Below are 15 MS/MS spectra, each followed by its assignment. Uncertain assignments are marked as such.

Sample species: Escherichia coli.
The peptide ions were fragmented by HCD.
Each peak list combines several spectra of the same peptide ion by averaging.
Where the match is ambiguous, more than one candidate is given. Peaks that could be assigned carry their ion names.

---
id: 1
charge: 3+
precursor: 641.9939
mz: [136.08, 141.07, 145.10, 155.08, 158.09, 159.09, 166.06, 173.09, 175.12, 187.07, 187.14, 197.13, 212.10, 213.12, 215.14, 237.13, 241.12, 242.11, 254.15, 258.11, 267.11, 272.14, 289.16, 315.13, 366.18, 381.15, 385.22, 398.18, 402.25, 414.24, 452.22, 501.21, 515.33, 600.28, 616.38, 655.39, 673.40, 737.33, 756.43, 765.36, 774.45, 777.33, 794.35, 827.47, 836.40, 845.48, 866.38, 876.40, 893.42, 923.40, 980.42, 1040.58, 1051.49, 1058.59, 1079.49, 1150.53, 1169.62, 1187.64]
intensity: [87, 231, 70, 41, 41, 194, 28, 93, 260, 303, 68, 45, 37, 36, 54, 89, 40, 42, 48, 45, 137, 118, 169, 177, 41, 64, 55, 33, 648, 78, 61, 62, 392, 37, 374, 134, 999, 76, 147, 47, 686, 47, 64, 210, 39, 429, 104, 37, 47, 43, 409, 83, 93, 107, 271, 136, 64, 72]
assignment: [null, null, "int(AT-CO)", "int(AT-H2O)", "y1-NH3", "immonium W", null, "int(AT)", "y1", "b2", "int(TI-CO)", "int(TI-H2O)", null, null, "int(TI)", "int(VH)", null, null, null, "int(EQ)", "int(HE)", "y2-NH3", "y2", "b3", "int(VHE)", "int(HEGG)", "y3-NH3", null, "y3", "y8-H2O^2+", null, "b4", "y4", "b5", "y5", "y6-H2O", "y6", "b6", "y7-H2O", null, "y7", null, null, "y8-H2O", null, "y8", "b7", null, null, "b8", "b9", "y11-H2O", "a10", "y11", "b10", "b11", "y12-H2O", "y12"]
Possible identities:
  GEQWVHEGGVATGTIINR - confident
PTMs: none; Intensity explained: 89%; Bonds covered: 16 of 17

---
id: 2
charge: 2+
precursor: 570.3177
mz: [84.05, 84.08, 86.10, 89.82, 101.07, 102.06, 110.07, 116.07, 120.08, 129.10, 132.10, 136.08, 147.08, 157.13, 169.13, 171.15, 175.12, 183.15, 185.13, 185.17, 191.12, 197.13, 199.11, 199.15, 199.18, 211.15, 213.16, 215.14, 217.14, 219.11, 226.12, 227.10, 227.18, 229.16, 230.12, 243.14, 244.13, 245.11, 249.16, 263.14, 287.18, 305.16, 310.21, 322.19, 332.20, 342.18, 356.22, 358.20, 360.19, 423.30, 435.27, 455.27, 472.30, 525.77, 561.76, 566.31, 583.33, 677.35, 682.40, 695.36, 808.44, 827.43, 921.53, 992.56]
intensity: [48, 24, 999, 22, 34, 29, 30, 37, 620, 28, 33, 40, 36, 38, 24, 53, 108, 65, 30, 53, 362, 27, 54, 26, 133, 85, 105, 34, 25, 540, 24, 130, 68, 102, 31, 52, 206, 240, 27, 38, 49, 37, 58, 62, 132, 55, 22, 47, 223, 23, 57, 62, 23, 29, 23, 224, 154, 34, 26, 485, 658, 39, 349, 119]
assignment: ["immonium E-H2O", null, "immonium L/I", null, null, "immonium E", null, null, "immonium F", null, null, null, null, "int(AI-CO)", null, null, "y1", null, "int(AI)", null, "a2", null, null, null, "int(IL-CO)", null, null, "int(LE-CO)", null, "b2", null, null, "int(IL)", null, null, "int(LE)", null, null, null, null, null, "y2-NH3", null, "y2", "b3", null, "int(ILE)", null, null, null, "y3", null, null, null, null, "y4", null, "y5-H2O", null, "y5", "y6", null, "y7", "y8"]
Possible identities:
  FAILEMLFR - confident
PTMs: none; Intensity explained: 68%; Bonds covered: 8 of 8

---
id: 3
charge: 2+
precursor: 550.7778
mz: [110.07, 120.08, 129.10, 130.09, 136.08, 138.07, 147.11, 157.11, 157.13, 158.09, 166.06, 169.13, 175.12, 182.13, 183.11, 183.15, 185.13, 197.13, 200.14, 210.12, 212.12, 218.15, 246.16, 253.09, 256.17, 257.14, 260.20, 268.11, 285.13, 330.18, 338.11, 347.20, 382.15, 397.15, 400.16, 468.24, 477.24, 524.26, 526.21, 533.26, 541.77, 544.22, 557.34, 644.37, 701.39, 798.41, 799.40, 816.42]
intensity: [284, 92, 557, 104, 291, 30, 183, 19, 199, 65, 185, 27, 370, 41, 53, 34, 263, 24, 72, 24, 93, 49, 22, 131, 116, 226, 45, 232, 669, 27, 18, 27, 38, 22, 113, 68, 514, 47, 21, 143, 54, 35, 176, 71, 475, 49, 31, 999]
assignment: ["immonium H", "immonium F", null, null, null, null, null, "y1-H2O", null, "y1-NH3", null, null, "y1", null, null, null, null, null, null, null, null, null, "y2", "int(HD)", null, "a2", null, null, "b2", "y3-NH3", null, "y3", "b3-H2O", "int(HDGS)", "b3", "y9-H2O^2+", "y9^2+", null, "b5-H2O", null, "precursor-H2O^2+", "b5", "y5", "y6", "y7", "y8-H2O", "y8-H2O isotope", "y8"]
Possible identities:
  FHDGSPITAR - confident
PTMs: none; Intensity explained: 62%; Bonds covered: 8 of 9

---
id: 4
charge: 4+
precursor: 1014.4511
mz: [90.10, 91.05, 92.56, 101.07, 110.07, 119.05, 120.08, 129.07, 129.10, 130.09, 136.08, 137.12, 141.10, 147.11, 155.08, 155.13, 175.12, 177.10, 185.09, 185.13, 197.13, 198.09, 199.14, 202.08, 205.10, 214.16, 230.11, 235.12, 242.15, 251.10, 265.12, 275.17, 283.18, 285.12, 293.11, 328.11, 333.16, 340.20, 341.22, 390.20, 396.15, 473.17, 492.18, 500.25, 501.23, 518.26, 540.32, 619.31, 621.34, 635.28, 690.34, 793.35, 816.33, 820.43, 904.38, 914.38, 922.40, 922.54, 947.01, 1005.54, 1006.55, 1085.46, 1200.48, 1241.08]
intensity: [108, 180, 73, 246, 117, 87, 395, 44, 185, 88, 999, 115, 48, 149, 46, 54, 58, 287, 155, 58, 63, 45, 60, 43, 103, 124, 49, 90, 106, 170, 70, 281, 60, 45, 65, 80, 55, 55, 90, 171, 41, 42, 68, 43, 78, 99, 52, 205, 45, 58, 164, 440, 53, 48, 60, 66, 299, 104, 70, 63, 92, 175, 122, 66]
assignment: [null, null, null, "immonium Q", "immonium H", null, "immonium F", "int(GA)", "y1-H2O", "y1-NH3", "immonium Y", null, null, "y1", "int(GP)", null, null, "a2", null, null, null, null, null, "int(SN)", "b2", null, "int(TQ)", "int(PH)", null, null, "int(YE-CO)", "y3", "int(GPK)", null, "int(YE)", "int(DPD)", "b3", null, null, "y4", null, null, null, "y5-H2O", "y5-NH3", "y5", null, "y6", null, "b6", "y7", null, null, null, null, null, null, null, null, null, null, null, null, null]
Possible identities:
  GFQSNTIGPKAVYFPHQASNYDPDYDYEC[+57.0215]ATQDGAK - probable
PTMs: carbamidomethylation on C29; Intensity explained: 54%; Bonds covered: 9 of 35

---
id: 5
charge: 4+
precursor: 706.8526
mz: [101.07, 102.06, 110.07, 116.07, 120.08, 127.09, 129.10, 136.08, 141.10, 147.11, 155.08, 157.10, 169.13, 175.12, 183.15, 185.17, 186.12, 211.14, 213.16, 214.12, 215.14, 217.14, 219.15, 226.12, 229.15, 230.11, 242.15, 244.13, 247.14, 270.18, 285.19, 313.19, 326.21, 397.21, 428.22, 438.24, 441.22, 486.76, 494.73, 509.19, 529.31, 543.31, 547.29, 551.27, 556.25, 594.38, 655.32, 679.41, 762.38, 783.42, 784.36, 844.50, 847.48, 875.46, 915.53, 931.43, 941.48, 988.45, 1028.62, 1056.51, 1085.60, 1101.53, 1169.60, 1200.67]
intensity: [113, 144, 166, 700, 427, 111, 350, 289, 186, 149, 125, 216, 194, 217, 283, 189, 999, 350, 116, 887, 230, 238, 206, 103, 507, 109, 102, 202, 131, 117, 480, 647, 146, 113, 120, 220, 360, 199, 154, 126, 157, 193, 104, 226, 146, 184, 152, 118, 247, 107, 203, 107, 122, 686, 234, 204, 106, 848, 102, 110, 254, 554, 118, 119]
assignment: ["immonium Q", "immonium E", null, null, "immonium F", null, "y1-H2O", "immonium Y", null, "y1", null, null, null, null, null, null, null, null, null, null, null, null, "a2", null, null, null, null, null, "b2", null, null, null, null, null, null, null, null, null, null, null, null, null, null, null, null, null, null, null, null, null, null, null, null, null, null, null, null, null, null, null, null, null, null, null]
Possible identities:
  FVLLTSGATVADYN[+0.9840]DAPADAQQSEVLK - possible

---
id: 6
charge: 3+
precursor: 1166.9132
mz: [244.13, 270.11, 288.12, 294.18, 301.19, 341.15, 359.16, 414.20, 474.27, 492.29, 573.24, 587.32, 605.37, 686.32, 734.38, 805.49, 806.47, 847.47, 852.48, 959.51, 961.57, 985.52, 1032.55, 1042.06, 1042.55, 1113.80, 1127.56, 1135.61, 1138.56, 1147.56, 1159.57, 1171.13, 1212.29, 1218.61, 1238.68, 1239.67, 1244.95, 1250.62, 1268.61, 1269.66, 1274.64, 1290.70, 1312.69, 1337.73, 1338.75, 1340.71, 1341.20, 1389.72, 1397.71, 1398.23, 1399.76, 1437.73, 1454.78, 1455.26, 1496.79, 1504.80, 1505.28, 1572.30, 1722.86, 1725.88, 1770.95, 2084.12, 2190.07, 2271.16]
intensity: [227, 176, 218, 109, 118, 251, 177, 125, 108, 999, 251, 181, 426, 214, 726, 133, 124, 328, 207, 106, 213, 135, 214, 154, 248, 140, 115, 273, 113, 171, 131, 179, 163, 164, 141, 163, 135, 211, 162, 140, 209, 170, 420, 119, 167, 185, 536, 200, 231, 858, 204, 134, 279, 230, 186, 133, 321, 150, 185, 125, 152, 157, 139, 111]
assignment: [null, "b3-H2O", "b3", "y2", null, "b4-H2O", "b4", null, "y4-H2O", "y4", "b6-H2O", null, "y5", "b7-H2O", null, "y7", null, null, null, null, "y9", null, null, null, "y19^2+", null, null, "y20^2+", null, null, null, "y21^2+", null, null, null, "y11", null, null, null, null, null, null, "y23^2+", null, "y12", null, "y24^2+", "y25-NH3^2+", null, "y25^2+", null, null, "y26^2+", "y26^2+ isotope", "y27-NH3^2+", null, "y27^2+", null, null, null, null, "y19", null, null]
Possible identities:
  GETAMTINGPWAWSNIDTSKVN[+0.9840]YGVTVLPTFK - possible
  GETAMTINGPWAWSN[+0.9840]IDTSKVNYGVTVLPTFK - unlikely
The peaks do not settle the modification site.

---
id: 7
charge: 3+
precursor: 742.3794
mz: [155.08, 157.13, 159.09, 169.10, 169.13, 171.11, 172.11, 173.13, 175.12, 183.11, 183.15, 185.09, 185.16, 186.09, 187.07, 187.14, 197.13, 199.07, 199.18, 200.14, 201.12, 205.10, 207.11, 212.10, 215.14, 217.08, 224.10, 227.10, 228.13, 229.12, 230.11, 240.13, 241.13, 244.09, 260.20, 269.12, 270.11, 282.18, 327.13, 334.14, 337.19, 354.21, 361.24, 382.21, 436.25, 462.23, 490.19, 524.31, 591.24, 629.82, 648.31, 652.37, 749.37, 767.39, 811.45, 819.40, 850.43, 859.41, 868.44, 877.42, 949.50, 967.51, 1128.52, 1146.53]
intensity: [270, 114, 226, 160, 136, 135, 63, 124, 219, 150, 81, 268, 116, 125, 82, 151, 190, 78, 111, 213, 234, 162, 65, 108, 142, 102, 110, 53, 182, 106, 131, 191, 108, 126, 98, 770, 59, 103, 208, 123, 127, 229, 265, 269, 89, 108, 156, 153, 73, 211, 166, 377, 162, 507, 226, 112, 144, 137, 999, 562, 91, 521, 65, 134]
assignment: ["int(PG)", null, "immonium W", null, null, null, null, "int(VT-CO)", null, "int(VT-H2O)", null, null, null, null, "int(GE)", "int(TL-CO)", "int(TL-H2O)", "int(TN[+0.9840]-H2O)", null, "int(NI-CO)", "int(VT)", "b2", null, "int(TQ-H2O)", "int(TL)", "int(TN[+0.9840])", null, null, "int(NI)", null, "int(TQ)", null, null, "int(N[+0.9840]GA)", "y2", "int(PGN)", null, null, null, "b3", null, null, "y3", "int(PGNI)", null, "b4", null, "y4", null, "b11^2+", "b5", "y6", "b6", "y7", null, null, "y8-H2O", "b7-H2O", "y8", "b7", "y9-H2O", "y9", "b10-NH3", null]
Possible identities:
  FGEKWTQPGNIVTN[+0.9840]GAYTLK - confident
PTMs: deamidation on N14; Intensity explained: 70%; Bonds covered: 13 of 19

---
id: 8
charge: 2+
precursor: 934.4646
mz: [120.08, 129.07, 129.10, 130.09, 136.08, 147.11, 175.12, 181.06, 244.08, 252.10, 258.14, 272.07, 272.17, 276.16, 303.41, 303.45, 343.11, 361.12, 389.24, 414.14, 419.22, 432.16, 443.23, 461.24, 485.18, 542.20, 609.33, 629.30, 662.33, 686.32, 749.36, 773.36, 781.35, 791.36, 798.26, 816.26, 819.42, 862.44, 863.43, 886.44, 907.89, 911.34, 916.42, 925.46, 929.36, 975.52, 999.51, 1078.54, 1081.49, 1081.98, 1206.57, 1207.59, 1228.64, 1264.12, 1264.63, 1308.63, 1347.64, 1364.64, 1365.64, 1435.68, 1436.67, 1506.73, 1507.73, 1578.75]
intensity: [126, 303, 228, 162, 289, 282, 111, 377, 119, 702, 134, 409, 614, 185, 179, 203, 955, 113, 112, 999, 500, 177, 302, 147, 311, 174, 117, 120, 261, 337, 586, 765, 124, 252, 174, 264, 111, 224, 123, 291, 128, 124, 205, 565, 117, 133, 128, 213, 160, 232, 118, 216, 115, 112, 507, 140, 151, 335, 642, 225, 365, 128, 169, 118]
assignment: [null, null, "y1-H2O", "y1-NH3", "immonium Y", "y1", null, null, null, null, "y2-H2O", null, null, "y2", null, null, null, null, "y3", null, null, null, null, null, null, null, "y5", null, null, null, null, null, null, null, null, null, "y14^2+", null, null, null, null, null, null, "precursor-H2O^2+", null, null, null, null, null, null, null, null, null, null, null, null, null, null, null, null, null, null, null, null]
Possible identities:
  ETMQSLNDRLAGYLEK - probable
PTMs: none; Intensity explained: 13%; Bonds covered: 5 of 15

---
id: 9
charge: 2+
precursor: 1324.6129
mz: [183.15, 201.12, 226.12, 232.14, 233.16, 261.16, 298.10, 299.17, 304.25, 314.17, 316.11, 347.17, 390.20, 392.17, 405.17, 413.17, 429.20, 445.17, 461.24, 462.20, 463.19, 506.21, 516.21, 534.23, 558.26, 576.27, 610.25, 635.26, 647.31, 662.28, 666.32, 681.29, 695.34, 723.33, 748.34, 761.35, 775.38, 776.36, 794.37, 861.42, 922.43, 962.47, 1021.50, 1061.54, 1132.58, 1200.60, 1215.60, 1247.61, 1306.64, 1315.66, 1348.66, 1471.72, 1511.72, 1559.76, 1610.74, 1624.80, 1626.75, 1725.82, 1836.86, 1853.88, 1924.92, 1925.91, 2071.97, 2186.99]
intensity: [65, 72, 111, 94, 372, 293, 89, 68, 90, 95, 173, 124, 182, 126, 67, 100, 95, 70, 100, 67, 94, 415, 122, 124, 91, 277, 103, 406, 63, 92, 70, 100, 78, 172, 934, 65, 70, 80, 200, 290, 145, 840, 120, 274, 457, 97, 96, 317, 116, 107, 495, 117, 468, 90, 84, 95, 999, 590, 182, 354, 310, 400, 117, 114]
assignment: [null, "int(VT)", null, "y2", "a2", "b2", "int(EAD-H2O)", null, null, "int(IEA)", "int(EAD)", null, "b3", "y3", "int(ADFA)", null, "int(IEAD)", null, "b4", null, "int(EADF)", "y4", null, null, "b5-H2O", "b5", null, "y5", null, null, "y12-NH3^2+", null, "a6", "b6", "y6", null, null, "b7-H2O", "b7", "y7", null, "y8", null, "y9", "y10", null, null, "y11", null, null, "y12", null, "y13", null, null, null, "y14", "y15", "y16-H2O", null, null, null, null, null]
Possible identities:
  FIEADFAQ[+0.9840]VDYTDAVTILENC[+57.0215]GR - confident
PTMs: deamidation on Q8 and carbamidomethylation on C21; Intensity explained: 71%; Bonds covered: 20 of 22

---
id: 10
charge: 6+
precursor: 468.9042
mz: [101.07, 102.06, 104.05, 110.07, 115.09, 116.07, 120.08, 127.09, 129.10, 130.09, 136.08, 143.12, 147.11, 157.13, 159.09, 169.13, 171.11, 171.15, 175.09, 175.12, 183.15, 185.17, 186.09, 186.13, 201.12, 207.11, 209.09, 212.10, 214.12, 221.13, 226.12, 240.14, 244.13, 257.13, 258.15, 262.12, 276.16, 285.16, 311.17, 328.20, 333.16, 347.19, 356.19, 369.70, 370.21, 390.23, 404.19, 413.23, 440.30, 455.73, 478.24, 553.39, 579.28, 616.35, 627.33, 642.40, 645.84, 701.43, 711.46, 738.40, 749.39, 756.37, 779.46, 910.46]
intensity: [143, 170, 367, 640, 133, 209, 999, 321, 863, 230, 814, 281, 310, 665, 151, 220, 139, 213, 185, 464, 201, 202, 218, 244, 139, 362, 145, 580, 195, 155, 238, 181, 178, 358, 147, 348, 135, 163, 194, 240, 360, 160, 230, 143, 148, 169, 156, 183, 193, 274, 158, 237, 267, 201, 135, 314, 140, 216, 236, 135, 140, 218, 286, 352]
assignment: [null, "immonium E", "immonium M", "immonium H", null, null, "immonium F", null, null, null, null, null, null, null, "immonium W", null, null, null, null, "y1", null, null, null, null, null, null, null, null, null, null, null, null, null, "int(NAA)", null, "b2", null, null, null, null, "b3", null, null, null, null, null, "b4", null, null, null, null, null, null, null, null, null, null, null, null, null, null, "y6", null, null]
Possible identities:
  FNAAIAMNKPWSEKLHDVSEEVHR - possible

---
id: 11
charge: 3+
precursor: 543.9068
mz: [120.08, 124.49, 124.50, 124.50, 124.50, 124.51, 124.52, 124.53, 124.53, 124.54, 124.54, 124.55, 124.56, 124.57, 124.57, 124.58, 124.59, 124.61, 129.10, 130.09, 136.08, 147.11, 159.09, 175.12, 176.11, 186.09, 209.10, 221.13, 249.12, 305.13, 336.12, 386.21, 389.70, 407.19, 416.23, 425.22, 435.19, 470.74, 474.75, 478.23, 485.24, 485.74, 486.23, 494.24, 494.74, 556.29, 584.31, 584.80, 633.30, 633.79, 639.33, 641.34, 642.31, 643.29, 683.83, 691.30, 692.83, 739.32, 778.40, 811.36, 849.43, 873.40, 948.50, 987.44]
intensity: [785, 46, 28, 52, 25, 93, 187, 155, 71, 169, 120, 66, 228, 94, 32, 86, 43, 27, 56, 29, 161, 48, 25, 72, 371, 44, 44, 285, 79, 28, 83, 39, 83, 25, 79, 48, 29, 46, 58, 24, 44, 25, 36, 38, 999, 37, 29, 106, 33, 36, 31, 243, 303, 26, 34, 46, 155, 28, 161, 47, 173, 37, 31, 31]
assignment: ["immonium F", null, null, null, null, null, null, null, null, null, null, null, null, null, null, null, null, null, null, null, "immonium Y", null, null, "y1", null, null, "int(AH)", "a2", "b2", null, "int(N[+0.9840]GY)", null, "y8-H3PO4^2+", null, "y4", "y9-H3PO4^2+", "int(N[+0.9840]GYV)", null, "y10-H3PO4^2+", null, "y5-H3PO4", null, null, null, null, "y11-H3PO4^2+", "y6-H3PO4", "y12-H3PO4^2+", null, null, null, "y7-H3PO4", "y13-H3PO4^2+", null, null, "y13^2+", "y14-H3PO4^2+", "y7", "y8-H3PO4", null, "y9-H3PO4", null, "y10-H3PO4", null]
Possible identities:
  FTN[+0.9840]GYVAHGVS[+79.9663]GPSR - confident
PTMs: deamidation on N3 and phosphorylation on S11; Intensity explained: 47%; Bonds covered: 4 of 14

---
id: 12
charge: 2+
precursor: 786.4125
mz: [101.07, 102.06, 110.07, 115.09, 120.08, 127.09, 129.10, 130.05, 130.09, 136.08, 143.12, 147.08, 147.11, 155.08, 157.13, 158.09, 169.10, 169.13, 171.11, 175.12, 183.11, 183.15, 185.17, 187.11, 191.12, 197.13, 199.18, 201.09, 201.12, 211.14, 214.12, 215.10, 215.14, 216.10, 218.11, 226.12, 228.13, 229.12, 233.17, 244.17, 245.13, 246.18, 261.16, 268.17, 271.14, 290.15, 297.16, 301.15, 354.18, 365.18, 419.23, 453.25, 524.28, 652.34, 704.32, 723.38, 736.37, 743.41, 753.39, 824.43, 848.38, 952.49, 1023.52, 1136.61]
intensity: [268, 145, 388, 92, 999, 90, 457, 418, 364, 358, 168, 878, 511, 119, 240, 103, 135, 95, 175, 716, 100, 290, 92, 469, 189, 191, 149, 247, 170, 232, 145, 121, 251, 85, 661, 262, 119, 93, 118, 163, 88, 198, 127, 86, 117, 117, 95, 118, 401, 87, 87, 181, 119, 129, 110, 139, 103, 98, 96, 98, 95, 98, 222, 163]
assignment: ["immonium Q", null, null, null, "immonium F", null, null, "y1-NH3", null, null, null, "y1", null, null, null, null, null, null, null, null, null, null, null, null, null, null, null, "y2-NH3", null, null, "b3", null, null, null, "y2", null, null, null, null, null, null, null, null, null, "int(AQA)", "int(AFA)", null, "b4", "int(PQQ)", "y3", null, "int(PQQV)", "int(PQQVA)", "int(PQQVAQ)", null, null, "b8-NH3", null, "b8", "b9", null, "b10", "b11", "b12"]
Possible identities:
  GGVSPQQVAQAIAFAQ - confident
PTMs: none; Intensity explained: 40%; Bonds covered: 10 of 15

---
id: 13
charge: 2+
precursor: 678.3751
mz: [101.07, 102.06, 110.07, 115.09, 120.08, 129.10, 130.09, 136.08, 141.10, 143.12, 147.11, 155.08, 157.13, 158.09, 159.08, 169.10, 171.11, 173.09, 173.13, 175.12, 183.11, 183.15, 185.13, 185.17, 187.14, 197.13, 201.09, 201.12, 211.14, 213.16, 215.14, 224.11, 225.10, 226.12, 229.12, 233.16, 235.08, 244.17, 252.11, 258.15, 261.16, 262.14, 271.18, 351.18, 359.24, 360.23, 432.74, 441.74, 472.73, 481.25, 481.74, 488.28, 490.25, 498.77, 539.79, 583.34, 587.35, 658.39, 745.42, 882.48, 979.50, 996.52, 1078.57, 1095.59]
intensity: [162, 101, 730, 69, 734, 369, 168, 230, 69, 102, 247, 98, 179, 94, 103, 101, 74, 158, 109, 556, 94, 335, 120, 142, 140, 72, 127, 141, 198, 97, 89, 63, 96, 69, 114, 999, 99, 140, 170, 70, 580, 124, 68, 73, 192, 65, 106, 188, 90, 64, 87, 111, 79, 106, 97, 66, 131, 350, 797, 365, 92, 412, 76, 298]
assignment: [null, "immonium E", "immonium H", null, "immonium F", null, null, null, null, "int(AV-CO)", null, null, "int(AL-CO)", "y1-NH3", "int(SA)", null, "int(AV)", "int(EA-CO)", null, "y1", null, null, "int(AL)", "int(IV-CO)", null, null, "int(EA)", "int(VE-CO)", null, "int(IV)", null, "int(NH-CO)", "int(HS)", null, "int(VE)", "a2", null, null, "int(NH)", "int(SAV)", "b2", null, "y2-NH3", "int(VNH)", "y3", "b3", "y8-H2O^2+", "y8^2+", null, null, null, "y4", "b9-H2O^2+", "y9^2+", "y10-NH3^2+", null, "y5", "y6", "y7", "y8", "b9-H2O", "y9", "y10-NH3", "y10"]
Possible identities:
  FIVNHSAVEALR - confident
PTMs: none; Intensity explained: 74%; Bonds covered: 9 of 11

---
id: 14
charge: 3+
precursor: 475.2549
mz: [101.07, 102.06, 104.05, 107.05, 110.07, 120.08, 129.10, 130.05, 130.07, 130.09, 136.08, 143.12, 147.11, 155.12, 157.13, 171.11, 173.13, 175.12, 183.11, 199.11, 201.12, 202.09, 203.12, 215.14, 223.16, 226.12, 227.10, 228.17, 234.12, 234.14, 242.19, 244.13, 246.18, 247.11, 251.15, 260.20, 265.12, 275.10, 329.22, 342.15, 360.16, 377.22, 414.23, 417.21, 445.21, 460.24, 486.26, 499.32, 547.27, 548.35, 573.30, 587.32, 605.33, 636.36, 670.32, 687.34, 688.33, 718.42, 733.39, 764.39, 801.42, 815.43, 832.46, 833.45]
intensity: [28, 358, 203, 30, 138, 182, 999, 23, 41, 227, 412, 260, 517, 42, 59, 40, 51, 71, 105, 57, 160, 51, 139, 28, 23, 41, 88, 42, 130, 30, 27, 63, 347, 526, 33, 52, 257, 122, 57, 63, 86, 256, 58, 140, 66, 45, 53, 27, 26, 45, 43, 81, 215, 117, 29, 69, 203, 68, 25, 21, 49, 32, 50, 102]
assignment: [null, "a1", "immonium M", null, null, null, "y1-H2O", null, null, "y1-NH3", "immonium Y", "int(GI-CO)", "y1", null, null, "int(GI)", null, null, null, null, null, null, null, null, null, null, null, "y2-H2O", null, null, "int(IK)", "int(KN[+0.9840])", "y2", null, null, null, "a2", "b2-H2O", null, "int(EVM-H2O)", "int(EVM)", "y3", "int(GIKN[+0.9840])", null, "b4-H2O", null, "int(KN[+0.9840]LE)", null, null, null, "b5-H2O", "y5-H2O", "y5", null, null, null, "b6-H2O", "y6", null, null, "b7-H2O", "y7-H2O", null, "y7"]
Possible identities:
  EYGIKN[+0.9840]LEVMVK - confident
PTMs: deamidation on N6; Intensity explained: 65%; Bonds covered: 6 of 11

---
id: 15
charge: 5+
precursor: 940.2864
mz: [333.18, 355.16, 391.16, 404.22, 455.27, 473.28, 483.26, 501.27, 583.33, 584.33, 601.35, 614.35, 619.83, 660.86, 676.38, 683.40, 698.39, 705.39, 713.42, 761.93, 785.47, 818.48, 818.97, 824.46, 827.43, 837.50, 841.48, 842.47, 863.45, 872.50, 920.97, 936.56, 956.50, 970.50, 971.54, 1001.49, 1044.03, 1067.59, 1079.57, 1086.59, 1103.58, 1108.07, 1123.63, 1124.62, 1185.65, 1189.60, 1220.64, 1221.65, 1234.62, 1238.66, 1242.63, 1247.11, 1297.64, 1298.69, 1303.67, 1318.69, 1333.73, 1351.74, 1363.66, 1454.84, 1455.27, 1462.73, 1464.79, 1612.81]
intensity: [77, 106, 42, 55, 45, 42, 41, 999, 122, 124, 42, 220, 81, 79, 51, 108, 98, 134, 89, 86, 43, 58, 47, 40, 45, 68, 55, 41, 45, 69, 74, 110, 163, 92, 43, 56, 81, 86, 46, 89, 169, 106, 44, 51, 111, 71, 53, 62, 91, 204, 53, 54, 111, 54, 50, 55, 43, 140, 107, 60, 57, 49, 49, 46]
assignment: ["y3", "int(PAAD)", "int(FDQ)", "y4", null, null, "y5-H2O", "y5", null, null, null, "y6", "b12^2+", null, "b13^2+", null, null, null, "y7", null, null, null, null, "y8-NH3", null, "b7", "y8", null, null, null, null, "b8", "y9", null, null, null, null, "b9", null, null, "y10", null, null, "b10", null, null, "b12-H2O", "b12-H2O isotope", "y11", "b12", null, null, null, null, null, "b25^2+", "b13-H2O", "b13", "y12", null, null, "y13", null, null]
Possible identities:
  EVPERLLVMGGGIIGLEMGTVYHALGSQIDVVEMFDQVIPAADK - probable
PTMs: none; Intensity explained: 56%; Bonds covered: 18 of 43